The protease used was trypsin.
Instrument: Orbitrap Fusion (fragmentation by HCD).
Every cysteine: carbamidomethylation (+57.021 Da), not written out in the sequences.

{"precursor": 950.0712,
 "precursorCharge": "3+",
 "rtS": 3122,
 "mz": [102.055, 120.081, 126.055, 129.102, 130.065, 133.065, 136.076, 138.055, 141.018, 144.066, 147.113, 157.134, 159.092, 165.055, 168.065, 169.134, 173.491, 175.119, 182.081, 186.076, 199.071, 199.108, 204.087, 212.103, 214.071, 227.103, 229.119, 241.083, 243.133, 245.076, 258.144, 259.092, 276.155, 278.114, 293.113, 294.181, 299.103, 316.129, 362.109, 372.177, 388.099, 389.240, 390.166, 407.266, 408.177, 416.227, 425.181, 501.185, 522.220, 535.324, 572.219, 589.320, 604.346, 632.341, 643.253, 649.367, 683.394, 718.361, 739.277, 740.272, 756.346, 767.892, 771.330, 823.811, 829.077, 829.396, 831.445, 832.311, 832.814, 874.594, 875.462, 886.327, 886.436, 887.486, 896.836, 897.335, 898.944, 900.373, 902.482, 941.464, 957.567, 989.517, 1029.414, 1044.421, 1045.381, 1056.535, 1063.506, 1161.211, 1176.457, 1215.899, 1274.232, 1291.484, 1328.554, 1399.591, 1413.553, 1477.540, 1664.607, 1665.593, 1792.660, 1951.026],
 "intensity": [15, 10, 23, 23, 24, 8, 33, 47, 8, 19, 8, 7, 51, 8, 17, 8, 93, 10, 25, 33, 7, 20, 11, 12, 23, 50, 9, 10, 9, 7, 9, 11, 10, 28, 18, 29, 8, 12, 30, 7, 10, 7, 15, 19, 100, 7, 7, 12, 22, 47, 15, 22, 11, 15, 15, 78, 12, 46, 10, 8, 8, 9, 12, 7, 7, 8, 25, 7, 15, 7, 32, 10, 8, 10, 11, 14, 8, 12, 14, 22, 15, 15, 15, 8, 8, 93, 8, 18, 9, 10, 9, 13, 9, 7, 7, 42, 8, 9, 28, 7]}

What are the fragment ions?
{"y1 +Y": 182.081, "y3 +PE": 408.177, "y4 +N": 522.220, "y9": 1056.535, "b6": 771.330, "b7 +E": 900.373, "b8 +E": 1029.414, "b9 +M(+15.99)": 1176.457, "b10 +D": 1291.484, "b12 +GE": 1477.540, "b12^2": 739.277, "b13^2 +W": 832.311, "b14 +E": 1792.660, "b14^2": 896.836, "y2-H2O": 293.113, "y3-H2O": 390.166, "y8-H2O": 941.464, "b4-NH3^2": 227.103, "b12-CH4SO": 1413.553, "internal PPV": 294.181, "internal PPVI": 407.266, "internal PPVIQ": 535.324, "internal PPVIQN": 649.367, "imm. E": 102.055, "imm. Y": 136.076, "imm. W": 159.092, "b13^2 M+1": 832.814, "b14^2 M+1": 897.335}

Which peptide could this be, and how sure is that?
KPEDWDEEM(+15.99)DGEWEPPVIQNPEY
Posterior probability: 0.99

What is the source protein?
Calreticulin (CALR, P27797), residues 249 to 271.

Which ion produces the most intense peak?
The ion observed at m/z 408.177 is y3. It represents the last 3 residues (PEY), charge 1+.

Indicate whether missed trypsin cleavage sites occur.
No missed sites.